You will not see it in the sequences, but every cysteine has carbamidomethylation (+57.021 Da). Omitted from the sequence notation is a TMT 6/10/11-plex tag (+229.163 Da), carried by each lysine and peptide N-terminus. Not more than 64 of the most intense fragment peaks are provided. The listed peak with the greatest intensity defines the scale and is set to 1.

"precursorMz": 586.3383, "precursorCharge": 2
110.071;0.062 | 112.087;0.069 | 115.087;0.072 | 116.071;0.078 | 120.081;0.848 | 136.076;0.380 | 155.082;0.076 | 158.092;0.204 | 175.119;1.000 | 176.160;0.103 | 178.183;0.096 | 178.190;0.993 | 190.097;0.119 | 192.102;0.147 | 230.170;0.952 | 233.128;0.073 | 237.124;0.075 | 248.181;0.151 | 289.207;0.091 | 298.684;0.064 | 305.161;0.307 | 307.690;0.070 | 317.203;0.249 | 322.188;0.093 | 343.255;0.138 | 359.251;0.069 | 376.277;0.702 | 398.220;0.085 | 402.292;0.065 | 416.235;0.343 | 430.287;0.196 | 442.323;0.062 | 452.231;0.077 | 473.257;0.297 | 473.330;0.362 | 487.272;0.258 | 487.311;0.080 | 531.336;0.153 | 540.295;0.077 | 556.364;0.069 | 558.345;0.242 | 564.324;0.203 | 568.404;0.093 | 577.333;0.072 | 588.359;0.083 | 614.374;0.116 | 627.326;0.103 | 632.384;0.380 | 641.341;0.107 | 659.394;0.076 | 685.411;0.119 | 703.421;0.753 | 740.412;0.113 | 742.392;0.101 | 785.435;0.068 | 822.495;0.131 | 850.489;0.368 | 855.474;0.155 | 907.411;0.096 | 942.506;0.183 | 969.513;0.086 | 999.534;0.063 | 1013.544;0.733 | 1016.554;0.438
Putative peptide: SLTTAFFR
Assignment confidence: very high, 99%
Modified residues: only the fixed ones | Chemical formula: C52[13C]4H87N12[15N]O14 | Intensity explained: 47% | Backbone bonds with an ion: 7 of 7 | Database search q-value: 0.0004
Identified fragments:
R-NH3 immonium	112.09
F immonium	120.08
y1-NH3	158.09
y1	175.12
intact tag	230.17
a1	289.21
y2-NH3	305.16
b1	317.20
y2	322.19
a2	402.29
b2	430.29
y3-NH3	452.23
b3	531.34
y4	540.30
precursor-H2O^2	577.33
b4-H2O	614.37
b4	632.38
y5	641.34
b5-H2O	685.41
b5	703.42
y6	742.39
a6	822.50
b6	850.49
y7	855.47

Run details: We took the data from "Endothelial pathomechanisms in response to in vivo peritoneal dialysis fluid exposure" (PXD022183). The specimen is from Homo sapiens. Proteins were subjected to digestion with trypsin. Instrument: Q Exactive, HCD.